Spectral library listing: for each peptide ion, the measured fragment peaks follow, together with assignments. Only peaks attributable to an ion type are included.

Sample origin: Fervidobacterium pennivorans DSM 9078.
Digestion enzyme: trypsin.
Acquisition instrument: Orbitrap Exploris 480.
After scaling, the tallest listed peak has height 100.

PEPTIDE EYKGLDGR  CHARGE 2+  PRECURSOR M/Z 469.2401
136.076,18 <immonium Y>
158.092,5 <y1-NH3+>
171.112,2 <internal GL>
175.119,6 <y1+>
215.114,3 <y2-NH3+>
232.140,66 <y2+>
265.118,29 <a2+>
275.102,2 <b2-H2O+>
292.165,5 <internal YK>
293.113,2 <b2+>
314.674,10 <y6-NH3++>
323.187,25 <y6++>
347.167,13 <y3+>
404.719,7 <y7++>
414.235,3 <internal KGLD>
460.235,42 <p-H2O++>
478.227,1 <b4+>
500.247,3 <y5-NH3+>
517.272,100 <y5+>
573.302,2 <b5-H2O+>
627.361,2 <y6-H2O+>
628.346,2 <y6-NH3+>
645.367,35 <y6+>
688.328,4 <b6-H2O+>
808.434,2 <y7+>
ID confidence: 99%

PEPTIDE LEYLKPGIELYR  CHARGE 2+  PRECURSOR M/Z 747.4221
136.076,17 <immonium Y>
175.119,5 <y1+>
215.139,8 <a2+>
242.186,8 <internal LK>
243.134,36 <b2+>
249.159,6 <internal YL-CO>
265.118,1 <internal EY-CO>
277.154,3 <internal YL>
293.113,2 <internal EY>
388.186,1 <b3-H2O+>
397.208,1 <internal PGIE>
406.197,30 <b3+>
424.237,2 <y7++>
451.266,3 <y3+>
488.284,6 <y8++>
491.286,3 <a4+>
519.281,2 <b4+>
580.309,1 <y4+>
626.358,3 <y10++>
690.879,2 <y11++>
750.414,5 <y6+>
830.441,3 <y7-NH3+>
847.466,100 <y7+>
958.541,1 <y8-NH3+>
975.561,20 <y8+>
1088.645,9 <y9+>
1251.708,6 <y10+>
ID confidence: 99%

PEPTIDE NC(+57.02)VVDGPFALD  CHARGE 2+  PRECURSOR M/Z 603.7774
120.081,100 <immonium F>
134.045,7 <y1+>
247.128,37 <y2+>
275.081,35 <b2+>
374.148,32 <b3+>
417.173,6 <internal DGPF>
473.221,10 <b4+>
627.256,7 <b6-H2O+>
628.243,7 <b6-NH3+>
645.264,58 <b6+>
742.312,10 <b7+>
889.374,12 <b8+>
ID confidence: 99%

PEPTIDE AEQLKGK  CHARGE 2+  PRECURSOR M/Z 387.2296
129.102,100 <y1-H2O+>
130.086,19 <y1-NH3+>
147.113,37 <y1+>
173.092,56 <a2+>
186.123,8 <y2-H2O+>
201.087,22 <b2+>
204.134,23 <y2+>
278.677,8 <y5-NH3++>
329.146,6 <b3+>
332.230,17 <y3+>
342.705,14 <y6-H2O++>
445.315,12 <y4+>
556.347,19 <y5-NH3+>
573.371,16 <y5+>
684.403,5 <y6-H2O+>
702.417,9 <y6+>
ID confidence: 99%